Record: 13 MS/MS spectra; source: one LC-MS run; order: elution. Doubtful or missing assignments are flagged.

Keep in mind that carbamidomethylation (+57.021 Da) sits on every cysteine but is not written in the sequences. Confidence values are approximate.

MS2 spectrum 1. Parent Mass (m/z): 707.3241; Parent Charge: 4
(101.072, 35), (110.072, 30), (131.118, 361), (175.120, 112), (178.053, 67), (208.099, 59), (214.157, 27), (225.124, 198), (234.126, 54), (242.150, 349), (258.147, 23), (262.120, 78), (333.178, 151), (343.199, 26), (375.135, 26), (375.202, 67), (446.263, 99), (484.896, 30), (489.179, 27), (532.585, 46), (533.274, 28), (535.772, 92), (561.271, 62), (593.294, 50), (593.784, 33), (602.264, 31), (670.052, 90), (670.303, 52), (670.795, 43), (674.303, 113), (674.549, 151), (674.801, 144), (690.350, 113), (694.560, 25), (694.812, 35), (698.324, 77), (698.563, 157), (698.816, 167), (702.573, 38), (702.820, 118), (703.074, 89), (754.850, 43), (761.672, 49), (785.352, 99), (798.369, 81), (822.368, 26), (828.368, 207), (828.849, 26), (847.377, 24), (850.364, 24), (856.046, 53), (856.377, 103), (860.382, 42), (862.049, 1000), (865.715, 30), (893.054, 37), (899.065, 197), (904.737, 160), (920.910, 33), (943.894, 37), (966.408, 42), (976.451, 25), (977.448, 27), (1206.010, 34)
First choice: LQTEASRAEDESGHEDRTDSGHIER via the M+1 peak
Match confidence: 0.90
Cleavages seen: 10 of 24
What each peak is: 175.12 -> y1, 535.77 -> y9++, 593.29 -> y10++, 754.85 -> y13++, 798.37 -> y14++, 532.59 -> y14+++, 761.67 -> y20+++, 785.35 -> y21+++, 828.37 -> y22+++, 862.05 -> y23+++, 904.74 -> y24+++, 242.15 -> b2, 343.20 -> b3, 225.12 -> b2-NH3, 214.16 -> a2, 702.57 -> precursor-H2O++++, 702.82 -> precursor-NH3++++, 101.07 -> immonium Q, 110.07 -> immonium H, 703.07 -> precursor-NH3++++ iso1

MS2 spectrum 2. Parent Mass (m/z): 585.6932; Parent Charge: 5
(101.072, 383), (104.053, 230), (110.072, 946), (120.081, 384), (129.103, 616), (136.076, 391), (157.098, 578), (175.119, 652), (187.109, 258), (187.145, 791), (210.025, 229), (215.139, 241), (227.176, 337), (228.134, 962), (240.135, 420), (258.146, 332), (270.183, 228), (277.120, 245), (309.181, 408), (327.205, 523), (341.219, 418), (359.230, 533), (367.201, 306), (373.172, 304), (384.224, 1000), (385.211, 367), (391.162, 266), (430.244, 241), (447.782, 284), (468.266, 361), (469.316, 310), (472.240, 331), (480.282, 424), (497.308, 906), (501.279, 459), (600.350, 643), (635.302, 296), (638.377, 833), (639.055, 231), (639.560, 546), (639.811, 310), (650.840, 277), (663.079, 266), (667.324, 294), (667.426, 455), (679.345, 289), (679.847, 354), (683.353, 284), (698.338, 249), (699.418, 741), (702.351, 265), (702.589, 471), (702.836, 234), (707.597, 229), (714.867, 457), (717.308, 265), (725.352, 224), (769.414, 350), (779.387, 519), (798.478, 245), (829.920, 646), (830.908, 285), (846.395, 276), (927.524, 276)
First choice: VGTIGSHVGQSNQTEAGHSLGHMGIGVHR via the M+1 peak
Match confidence: 0.85
Next best: something unlisted 0.15
Cleavages seen: 11 of 28
Taxon: Marchantia polymorpha
What each peak is: 175.12 -> y1, 468.27 -> y4, 638.38 -> y6, 769.41 -> y7, 385.21 -> y7++, 650.84 -> y12++, 679.35 -> y13++, 714.87 -> y14++, 779.39 -> y15++, 829.92 -> y16++, 157.10 -> b2, 258.15 -> b3, 240.14 -> b3-H2O, 367.20 -> b8-H2O++, 129.10 -> a2, 228.13 -> int. GIG, 270.18 -> int. IGV, 327.21 -> int. GIGV, 101.07 -> immonium Q, 104.05 -> immonium M, 110.07 -> immonium H, 679.85 -> y13++ iso1

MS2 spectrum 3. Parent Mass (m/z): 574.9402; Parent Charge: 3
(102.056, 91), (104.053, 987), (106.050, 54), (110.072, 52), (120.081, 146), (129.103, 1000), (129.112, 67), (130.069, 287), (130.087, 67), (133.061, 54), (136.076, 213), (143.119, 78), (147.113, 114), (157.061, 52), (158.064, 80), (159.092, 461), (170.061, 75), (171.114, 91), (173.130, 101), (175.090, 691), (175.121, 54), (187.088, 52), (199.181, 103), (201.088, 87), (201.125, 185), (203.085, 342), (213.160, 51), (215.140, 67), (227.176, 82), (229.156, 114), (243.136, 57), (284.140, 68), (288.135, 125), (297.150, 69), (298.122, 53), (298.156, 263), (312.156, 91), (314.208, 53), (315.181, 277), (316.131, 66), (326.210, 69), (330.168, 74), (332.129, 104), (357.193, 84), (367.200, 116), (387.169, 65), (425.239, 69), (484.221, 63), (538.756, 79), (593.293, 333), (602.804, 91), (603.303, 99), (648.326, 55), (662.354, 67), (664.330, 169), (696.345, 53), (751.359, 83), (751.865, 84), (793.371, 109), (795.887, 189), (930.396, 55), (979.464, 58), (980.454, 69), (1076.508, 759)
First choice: MAEWKPWEAPEGYK via the M+1 peak
Match confidence: 0.99
Cleavages seen: 11 of 13
Taxon: Marchantia polymorpha
What each peak is: 147.11 -> y1, 367.20 -> y3, 593.29 -> y5, 297.15 -> y5++, 664.33 -> y6, 793.37 -> y7, 979.46 -> y8, 1076.51 -> y9, 538.76 -> y9++, 602.80 -> y10++, 795.89 -> y13++, 203.09 -> b2, 332.13 -> b3, 129.10 -> y1-H2O, 130.09 -> y1-NH3, 751.36 -> y12-H2O++, 175.09 -> a2, 201.09 -> int. AE, 284.14 -> int. PW, 288.14 -> int. EW-CO, 315.18 -> int. WK, 316.13 -> int. EW, 387.17 -> int. AEW, 484.22 -> int. PWEA, 102.06 -> immonium E, 104.05 -> immonium M, 136.08 -> immonium Y, 159.09 -> immonium W, 603.30 -> y10++ iso1, 751.87 -> y12-H2O++ iso1

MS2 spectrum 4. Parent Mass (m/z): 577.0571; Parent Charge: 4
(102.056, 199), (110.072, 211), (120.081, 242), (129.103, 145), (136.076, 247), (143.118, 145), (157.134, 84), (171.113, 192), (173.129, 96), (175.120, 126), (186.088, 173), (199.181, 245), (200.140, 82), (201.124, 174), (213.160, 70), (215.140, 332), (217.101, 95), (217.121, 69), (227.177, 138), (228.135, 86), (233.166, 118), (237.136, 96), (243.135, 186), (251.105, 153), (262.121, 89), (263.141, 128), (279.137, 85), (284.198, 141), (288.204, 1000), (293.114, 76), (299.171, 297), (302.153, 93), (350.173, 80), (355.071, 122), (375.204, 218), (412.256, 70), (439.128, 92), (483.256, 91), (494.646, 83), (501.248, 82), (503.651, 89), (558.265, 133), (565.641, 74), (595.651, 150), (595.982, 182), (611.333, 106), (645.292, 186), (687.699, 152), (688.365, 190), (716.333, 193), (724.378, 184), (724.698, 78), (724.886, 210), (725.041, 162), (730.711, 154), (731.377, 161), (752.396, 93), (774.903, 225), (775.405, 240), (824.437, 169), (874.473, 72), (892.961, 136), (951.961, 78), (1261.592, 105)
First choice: IEYLHVTPEEREKYLDLR via the M+2 peak
Match confidence: 0.99
Cleavages seen: 9 of 17
What each peak is: 175.12 -> y1, 288.20 -> y2, 611.33 -> y9++, 724.38 -> y11++, 483.26 -> y11+++, 774.90 -> y12++, 824.44 -> y13++, 892.96 -> y14++, 595.65 -> y14+++, 687.70 -> y16+++, 730.71 -> y17+++, 243.14 -> b2, 215.14 -> a2, 102.06 -> immonium E, 110.07 -> immonium H, 136.08 -> immonium Y, 595.98 -> y14+++ iso1, 724.89 -> y11++ iso1, 775.41 -> y12++ iso1

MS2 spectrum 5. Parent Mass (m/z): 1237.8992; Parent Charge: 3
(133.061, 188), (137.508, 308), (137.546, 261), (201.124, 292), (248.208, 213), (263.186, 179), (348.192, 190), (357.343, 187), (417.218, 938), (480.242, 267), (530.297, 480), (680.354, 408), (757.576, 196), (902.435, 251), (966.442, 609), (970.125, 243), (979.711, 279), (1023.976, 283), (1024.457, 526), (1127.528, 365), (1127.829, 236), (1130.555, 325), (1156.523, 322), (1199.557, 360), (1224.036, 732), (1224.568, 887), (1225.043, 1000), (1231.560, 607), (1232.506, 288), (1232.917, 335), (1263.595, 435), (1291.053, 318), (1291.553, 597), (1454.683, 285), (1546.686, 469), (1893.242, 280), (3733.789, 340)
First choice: DQSNSSPSPLLHPTSDDGRNSSWDQEIVQDNQR via the M+2 peak
Match confidence: 0.60
Next best: something unlisted 0.40
What each peak is: 417.22 -> y3, 966.44 -> y16++, 1224.04 -> y21++, 1263.60 -> b12, 1291.05 -> b24++, 1225.04 -> b23-NH3++, 1231.56 -> precursor-NH3+++, 1291.55 -> b24++ iso1

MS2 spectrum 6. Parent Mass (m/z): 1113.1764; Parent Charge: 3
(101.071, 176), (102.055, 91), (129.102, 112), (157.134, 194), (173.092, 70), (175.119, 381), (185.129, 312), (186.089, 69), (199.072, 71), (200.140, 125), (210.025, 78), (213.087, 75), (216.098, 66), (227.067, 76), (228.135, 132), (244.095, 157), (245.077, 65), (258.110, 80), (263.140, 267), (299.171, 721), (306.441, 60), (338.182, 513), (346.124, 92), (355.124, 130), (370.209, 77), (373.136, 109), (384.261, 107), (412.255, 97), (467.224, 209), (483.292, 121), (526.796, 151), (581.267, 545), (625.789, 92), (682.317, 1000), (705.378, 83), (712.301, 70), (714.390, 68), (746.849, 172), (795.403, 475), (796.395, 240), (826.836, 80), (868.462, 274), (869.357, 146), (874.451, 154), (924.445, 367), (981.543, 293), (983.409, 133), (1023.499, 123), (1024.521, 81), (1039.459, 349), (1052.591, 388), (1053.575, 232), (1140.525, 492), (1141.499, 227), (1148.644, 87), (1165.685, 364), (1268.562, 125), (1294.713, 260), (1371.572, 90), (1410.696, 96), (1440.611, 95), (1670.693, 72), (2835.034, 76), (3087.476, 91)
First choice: LANLANDRIAIEDQEDDGDQTDELTNEYR via the M+1 peak
Match confidence: 0.98
Cleavages seen: 22 of 28
Taxon: Marchantia polymorpha
What each peak is: 175.12 -> y1, 338.18 -> y2, 467.22 -> y3, 581.27 -> y4, 682.32 -> y5, 795.40 -> y6, 924.45 -> y7, 1039.46 -> y8, 1140.53 -> y9, 1268.56 -> y10, 1440.61 -> y12, 1670.69 -> y14, 185.13 -> b2, 299.17 -> b3, 412.26 -> b4, 483.29 -> b5, 868.46 -> b8, 981.54 -> b9, 1052.59 -> b10, 526.80 -> b10++, 1165.69 -> b11, 1294.71 -> b12, 705.38 -> b13++, 625.79 -> y10-H2O++, 712.30 -> y12-NH3++, 826.84 -> y14-H2O++, 1148.64 -> b11-NH3, 157.13 -> a2, 384.26 -> a4, 186.09 -> int. AN, 200.14 -> int. NL-CO, 216.10 -> int. TN, 227.07 -> int. ED-H2O, 228.14 -> int. NL, 244.10 -> int. DQ, 245.08 -> int. ED, 258.11 -> int. QE, 346.12 -> int. TDE, 355.12 -> int. EDQ-H2O, 370.21 -> int. ANLA, 373.14 -> int. EDQ, 101.07 -> immonium Q, 102.06 -> immonium E

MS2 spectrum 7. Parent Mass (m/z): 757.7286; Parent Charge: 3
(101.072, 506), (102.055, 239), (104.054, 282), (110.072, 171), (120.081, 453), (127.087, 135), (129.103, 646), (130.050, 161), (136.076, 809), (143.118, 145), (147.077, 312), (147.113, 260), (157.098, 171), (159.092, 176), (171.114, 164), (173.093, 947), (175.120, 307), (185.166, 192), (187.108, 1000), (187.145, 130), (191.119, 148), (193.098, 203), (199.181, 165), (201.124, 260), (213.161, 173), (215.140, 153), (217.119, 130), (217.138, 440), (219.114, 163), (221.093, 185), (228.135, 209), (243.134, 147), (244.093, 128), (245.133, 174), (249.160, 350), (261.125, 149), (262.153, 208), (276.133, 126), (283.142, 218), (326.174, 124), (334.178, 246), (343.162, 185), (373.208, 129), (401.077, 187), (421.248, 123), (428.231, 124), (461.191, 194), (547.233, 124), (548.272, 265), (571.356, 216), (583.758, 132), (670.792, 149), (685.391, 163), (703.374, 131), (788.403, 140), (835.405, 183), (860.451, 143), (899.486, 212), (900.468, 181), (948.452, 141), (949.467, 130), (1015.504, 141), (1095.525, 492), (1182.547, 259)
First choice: AKDDLVGSLEVQQDSNPLVSR via the M+1 peak
Match confidence: 0.55
Next best: something unlisted 0.45
What each peak is: 175.12 -> y1, 262.15 -> y2, 571.36 -> y5, 685.39 -> y6, 1015.50 -> y9, 899.49 -> b9, 101.07 -> immonium Q, 102.06 -> immonium E

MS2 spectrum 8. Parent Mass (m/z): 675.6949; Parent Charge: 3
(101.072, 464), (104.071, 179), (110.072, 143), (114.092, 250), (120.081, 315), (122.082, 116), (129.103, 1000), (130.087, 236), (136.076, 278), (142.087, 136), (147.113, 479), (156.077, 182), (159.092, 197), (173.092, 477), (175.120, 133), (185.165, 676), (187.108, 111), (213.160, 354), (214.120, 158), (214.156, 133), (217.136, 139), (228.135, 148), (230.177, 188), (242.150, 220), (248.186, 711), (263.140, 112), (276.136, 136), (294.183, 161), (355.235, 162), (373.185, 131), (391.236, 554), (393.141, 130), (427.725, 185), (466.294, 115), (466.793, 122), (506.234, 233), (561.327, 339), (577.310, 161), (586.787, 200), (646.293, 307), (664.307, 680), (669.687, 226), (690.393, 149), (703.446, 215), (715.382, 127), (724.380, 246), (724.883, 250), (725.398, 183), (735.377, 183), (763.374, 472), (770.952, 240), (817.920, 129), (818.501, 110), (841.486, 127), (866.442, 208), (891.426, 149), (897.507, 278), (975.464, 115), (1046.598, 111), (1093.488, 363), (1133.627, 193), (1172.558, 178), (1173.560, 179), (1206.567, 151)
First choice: RFSDASVQSDIKLWPFK via the M+1 peak
Match confidence: 0.99
Cleavages seen: 12 of 16
Taxon: Marchantia polymorpha
What each peak is: 147.11 -> y1, 294.18 -> y2, 391.24 -> y3, 577.31 -> y4, 690.39 -> y5, 818.50 -> y6, 466.29 -> y7++, 1046.60 -> y8, 1133.63 -> y9, 506.23 -> b4, 664.31 -> b6, 763.37 -> b7, 891.43 -> b8, 1093.49 -> b10, 1206.57 -> b11, 724.38 -> b13++, 129.10 -> y1-H2O, 130.09 -> y1-NH3, 646.29 -> b6-H2O, 373.19 -> b7-H2O++, 715.38 -> b13-H2O++, 735.38 -> a7, 669.69 -> precursor-NH3+++, 101.07 -> immonium Q, 120.08 -> immonium F, 159.09 -> immonium W, 466.79 -> y7++ iso1, 724.88 -> b13++ iso1

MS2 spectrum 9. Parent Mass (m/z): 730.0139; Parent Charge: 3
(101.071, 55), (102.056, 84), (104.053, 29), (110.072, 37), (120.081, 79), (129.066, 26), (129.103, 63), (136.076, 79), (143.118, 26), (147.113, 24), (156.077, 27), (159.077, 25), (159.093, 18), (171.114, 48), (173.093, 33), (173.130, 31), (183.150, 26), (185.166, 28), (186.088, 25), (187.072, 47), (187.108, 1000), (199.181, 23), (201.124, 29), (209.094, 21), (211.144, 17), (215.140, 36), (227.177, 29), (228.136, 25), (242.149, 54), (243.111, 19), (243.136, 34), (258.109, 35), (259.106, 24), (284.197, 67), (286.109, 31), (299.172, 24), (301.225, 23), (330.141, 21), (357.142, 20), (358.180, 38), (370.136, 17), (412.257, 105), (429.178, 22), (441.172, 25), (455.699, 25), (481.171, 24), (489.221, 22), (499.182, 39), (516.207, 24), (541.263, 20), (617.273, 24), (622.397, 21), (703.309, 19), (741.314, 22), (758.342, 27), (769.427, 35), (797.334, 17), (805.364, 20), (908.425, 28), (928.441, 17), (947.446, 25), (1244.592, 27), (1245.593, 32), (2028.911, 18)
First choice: LGIQPIM(ox)MSAGELESGNAGEPA
Match confidence: 0.85
Next best: LGIQPIMM(ox)SAGELESGNAGEPA 0.05
Too few site-determining ions to place the modification firmly.
Cleavages seen: 7 of 21
What each peak is for the leading candidate: 187.11 -> y2, 171.11 -> b2, 284.20 -> b3, 412.26 -> b4, 622.40 -> b6, 769.43 -> b7, 1244.59 -> b12, 143.12 -> a2, 129.07 -> int. AG, 159.08 -> int. SA, 183.15 -> int. PI-CO, 186.09 -> int. NA, 187.07 -> int. GE, 211.14 -> int. PI, 215.14 -> int. EL-CO, 242.15 -> int. IQ, 243.11 -> int. GNA, 243.14 -> int. EL, 258.11 -> int. AGE, 259.11 -> int. SGN, 299.17 -> int. GIQ, 330.14 -> int. SGNA, 358.18 -> int. PIM(ox), 489.22 -> int. PIM(ox)M, 101.07 -> immonium Q, 102.06 -> immonium E, 104.05 -> immonium M, 1245.59 -> b12 iso1

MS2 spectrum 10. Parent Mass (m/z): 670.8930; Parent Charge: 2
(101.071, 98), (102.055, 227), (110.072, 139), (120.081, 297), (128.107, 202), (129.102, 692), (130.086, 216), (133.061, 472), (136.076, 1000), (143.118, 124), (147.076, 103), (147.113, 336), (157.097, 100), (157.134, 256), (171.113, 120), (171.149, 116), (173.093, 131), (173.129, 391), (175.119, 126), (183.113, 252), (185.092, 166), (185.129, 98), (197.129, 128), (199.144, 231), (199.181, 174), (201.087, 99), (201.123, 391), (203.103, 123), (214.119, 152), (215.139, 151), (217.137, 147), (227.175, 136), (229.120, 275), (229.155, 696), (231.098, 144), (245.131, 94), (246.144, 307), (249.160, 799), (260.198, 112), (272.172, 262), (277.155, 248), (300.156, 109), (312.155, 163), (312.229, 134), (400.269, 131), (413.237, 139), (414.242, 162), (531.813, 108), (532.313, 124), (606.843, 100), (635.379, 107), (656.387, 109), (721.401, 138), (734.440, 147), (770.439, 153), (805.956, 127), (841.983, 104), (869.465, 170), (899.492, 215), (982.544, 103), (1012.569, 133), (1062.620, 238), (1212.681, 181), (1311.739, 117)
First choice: YIAEKVFDLLK via the M+2 peak
Match confidence: 0.65
Next best: something unlisted 0.35
What each peak is: 147.11 -> y1, 260.20 -> y2, 635.38 -> y5, 734.44 -> y6, 1062.62 -> y9, 531.81 -> y9++, 277.16 -> b2, 129.10 -> y1-H2O, 130.09 -> y1-NH3, 249.16 -> a2, 102.06 -> immonium E, 120.08 -> immonium F, 136.08 -> immonium Y, 532.31 -> y9++ iso1

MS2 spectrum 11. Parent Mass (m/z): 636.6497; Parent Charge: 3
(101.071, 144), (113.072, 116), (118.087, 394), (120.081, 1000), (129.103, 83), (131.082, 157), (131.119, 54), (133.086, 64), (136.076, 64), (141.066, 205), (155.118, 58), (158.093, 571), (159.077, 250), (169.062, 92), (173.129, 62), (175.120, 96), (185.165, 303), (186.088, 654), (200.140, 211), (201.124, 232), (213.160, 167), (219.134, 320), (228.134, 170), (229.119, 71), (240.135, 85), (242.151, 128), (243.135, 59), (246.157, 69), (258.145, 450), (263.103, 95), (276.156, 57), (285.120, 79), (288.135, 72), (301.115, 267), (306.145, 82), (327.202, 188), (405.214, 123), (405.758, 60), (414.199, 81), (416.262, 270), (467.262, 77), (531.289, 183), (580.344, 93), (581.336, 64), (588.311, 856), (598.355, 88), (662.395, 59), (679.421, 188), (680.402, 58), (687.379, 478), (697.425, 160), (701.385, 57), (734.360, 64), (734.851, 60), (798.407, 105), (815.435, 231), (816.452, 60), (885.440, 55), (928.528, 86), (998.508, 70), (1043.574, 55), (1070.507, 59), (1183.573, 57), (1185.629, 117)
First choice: NADLEELRELGSGTFGTV
Match confidence: 0.90
Cleavages seen: 7 of 17
Taxon: Marchantia polymorpha
What each peak is: 118.09 -> y1, 219.13 -> y2, 276.16 -> y3, 186.09 -> b2, 301.12 -> b3, 414.20 -> b4, 1070.51 -> b9, 201.12 -> y2-H2O, 258.15 -> y3-H2O, 405.21 -> y4-H2O, 169.06 -> b2-NH3, 734.36 -> b14-H2O++, 734.85 -> b14-NH3++, 158.09 -> a2, 131.08 -> int. GT-CO, 141.07 -> int. GT-H2O, 159.08 -> int. GT, 229.12 -> int. DL, 243.14 -> int. LE, 288.14 -> int. GTF-H2O, 306.15 -> int. GTF, 120.08 -> immonium F

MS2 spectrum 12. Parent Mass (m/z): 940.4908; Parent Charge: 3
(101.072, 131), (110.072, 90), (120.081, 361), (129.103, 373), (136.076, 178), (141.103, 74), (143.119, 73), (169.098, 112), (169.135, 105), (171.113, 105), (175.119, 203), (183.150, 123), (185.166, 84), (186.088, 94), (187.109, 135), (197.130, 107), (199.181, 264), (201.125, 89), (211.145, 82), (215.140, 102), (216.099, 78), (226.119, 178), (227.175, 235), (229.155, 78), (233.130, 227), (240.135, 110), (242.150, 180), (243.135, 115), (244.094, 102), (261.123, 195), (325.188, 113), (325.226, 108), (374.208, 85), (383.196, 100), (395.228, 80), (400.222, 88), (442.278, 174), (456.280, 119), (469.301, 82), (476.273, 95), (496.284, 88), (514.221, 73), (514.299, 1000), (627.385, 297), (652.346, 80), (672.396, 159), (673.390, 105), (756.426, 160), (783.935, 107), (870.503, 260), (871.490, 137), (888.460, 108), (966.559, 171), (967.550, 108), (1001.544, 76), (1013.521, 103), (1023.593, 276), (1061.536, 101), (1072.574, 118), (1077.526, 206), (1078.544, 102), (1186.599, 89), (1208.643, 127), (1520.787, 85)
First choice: DVFKDGTVSAGIFGSQGQGPLEIPLER via the M+2 peak
Match confidence: 0.90
Cleavages seen: 7 of 26
Taxon: Marchantia polymorpha
What each peak is: 175.12 -> y1, 514.30 -> y4, 627.39 -> y5, 756.43 -> y6, 966.56 -> y8, 1023.59 -> y9, 1077.53 -> b11, 400.22 -> y3-NH3, 496.28 -> y4-H2O, 187.11 -> a2, 216.10 -> int. SAG, 242.15 -> int. AGI, 101.07 -> immonium Q, 120.08 -> immonium F

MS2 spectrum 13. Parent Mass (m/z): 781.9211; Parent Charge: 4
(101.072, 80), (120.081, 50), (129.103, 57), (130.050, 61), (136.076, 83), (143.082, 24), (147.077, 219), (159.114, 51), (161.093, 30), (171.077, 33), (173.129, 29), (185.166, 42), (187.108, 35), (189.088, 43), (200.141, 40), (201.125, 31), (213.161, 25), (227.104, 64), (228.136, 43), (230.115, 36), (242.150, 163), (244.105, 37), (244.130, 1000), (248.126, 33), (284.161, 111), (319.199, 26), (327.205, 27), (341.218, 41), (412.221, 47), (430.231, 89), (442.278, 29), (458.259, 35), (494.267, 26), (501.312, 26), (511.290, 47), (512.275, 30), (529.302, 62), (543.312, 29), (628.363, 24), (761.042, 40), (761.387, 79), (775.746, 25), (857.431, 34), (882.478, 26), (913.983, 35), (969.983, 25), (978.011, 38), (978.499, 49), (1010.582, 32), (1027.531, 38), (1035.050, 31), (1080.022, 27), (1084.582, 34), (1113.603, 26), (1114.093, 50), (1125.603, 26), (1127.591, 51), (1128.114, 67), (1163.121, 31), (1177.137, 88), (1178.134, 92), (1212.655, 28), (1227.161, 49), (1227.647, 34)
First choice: STLQVVSLTQIQLEEAMKPVRFEGPVPQ
Match confidence: 0.90
Cleavages seen: 10 of 27
What each peak is: 147.08 -> y1, 244.13 -> y2, 1125.60 -> y10, 857.43 -> y15++, 913.98 -> y16++, 978.01 -> y17++, 189.09 -> b2, 430.23 -> b4, 529.30 -> b5, 628.36 -> b6, 130.05 -> y1-NH3, 227.10 -> y2-NH3, 171.08 -> b2-H2O, 284.16 -> b3-H2O, 412.22 -> b4-H2O, 511.29 -> b5-H2O, 512.28 -> b5-NH3, 161.09 -> a2, 159.11 -> int. VS-CO, 173.13 -> int. SL-CO, 187.11 -> int. VS, 200.14 -> int. QV-CO, 201.13 -> int. SL, 228.14 -> int. QV, 230.12 -> int. TQ, 242.15 -> int. LQ, 327.21 -> int. QVV, 341.22 -> int. LQV, 101.07 -> immonium Q, 120.08 -> immonium F

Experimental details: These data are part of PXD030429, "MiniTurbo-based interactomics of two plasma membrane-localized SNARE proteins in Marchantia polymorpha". Organism(s): Marchantia polymorpha. Streptavidin or Myc-Trap pulldown, on-bead trypsin digestion, stage-tip desalting; nanoLC C18 (EASY-nLC) coupled to Q Exactive (Plus), DDA Top10/Top15 HCD. Protease used: trypsin. The instrument in this experiment was Q Exactive; ions were fragmented by HCD.